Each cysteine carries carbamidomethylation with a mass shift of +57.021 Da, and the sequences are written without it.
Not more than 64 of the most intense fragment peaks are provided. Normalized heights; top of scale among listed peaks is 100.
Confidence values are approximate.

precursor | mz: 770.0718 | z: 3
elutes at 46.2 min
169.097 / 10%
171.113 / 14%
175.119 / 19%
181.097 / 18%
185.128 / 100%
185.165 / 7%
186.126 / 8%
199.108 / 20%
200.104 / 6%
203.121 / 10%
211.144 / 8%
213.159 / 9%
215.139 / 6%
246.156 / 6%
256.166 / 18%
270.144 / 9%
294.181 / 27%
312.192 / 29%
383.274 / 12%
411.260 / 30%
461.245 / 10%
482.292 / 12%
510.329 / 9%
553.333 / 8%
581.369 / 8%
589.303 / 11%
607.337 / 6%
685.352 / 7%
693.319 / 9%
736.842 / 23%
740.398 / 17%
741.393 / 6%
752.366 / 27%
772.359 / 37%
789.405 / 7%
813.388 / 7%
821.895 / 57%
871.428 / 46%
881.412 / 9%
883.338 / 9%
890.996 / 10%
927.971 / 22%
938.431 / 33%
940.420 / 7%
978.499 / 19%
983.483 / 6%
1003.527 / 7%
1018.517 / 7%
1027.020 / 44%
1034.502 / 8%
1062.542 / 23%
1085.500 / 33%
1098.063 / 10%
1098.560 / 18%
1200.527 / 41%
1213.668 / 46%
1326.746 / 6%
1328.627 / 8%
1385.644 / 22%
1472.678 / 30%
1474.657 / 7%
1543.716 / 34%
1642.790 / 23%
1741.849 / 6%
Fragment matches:
175.119 y1
246.156 y2
461.245 y4
589.303 y5
752.366 y6
881.412 y7
938.431 y8
1085.500 y9
1200.527 y10
1328.627 y11
1385.644 y12
693.319 y12++
1472.678 y13
736.842 y13++
1543.716 y14
772.359 y14++
1642.790 y15
821.895 y15++
1741.849 y16
871.428 y16++
927.971 y17++
978.499 y18++
1027.020 y19++
1062.542 y20++
1098.063 y21++
185.128 b2
256.166 b3
813.388 y15-NH3++
1018.517 y19-NH3++
169.097 internal AP
171.113 internal VA
181.097 internal PT-H2O
185.165 internal LV-CO
186.126 internal GK
199.108 internal PT
213.159 internal LV
215.139 internal TL
270.144 internal APT
294.181 internal PTL-H2O
312.192 internal PTL
411.260 internal PTLV
510.329 internal PTLVV
581.369 internal PTLVVA
1098.560 y21++ 13C
Call: IAAPTLVVASGKDFGEYQNTAR (very strong, 99%)
Mods: none
Molecular formula: C102H162N28O33
Mass error: +3.3 ppm
Intensity explained: 82%
Backbone bonds with an ion: 20 of 21
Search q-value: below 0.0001
Species: Frankia alni
Order not fixed by the main ion series: N19-T20

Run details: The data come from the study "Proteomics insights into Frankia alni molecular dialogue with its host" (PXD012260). Taxon: Frankia alni ACN14a. The sample: strain: ACN14a. The protein sample was treated with trypsin for digestion. Acquired on Q Exactive.